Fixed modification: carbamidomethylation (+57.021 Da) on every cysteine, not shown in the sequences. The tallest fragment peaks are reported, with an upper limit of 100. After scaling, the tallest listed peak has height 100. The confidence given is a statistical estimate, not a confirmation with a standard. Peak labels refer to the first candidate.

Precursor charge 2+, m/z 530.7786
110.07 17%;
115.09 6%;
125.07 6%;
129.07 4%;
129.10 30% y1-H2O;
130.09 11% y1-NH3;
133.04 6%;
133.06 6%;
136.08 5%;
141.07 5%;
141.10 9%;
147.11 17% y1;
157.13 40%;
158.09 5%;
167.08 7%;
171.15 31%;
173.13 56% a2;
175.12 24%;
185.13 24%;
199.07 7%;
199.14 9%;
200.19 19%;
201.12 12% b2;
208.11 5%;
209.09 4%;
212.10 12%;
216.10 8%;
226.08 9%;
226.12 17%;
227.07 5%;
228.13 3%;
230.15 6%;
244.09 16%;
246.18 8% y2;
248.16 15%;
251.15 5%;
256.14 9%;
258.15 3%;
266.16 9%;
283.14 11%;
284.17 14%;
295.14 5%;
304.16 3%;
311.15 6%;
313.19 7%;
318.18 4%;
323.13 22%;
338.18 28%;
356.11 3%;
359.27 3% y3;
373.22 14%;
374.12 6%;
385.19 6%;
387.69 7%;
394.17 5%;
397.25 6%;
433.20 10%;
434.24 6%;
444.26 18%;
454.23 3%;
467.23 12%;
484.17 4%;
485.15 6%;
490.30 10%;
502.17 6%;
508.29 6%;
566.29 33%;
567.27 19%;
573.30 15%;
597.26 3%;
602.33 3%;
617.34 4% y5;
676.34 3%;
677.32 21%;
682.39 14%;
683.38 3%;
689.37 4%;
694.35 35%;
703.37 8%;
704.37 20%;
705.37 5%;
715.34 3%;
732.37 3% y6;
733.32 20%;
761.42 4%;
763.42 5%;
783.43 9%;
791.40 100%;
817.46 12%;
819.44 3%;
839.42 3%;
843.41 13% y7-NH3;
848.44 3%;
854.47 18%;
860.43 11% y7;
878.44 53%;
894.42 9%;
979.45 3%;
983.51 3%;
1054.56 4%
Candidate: SIQDEEIVK 90%
PTMs: none | Formula: C45H77N11O18 | Mass error: -2.0 ppm | Intensity explained: 14% | Organism: Apis mellifera

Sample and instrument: Sample species: Apis mellifera. The study asks why honey bees selected for royal jelly production raise far more queens, focusing on sensory differences in nurse bees. Antennal proteomes of nurse bees from unselected Italian bees and royal jelly bees (3 colonies each) were compared by label-free quantification. Proteolysis was carried out with trypsin. The mass spectrometer used for acquisition was Q Exactive.